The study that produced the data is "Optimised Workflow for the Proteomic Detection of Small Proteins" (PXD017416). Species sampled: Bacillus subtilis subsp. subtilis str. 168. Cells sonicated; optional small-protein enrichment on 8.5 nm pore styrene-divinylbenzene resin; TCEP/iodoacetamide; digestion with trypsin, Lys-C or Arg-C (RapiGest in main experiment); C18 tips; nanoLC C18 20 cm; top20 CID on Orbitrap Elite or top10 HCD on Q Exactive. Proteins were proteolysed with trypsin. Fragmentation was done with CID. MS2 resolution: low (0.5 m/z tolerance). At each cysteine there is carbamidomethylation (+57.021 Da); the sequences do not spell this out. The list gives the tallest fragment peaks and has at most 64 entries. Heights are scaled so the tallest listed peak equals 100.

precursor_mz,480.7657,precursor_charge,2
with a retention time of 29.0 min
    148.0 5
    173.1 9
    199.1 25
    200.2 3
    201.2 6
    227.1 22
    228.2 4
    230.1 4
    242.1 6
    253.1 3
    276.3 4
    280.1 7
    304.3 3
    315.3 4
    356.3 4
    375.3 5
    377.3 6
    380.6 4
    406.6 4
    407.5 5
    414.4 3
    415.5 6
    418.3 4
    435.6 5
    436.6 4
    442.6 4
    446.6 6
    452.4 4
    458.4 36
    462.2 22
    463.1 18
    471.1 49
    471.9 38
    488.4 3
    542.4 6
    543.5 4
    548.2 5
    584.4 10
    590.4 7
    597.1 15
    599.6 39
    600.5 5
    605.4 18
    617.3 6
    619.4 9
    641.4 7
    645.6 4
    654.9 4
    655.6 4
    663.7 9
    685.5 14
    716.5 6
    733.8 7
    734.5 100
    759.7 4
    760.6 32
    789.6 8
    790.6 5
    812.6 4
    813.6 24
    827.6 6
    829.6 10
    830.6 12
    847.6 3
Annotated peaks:
  199.1 a2
  227.1 b2
  276.3 y2
  356.3 b3
  377.3 y3
  584.4 b5
  605.4 y5
  685.5 b6
  734.5 y6
  813.6 b7
  829.6 y7-18
  847.6 y7
Possible sequences:
1. LIEDITKE, almost certain
Mods: none
Monoisotopic mass: 959.5175 Da
Mass error: -0.7 ppm
Matched intensity: 33%
Backbone bonds with an ion: 6 of 7
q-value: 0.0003
Protein: Large ribosomal subunit protein bL19 (rplS, O31742)
Organism: Bacillus subtilis
Measured neutral mass: 959.517 Da
Order not shown by the fragments: D4-I5